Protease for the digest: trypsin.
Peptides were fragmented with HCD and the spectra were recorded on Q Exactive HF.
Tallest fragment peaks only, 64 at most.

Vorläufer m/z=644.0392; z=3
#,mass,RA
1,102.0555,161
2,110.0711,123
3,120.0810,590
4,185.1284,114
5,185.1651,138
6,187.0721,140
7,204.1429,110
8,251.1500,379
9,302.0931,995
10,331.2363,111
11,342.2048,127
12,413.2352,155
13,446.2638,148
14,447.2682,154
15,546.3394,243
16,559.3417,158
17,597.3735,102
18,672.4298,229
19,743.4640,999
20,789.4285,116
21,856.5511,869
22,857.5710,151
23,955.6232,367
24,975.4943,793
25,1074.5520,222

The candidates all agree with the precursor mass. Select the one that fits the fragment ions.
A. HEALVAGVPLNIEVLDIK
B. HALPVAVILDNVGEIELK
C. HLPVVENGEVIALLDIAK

Select C (HLPVVENGEVIALLDIAK).

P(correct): 0.99
Fragment matches: y7 at 743.46 | y8 at 856.55 | b9 at 975.49 | b2 at 251.15 | y9 at 955.62 | b5 at 546.34 | y6 at 672.43 | b10 at 1074.55 | imm(E) at 102.06 | y5 at 559.34 | b4 at 447.27 | y4 at 446.26 | internal-GE at 187.07 | internal-EVI at 342.20 | imm(H) at 110.07 | b7 at 789.43 | internal-IA at 185.13 | y3 at 331.24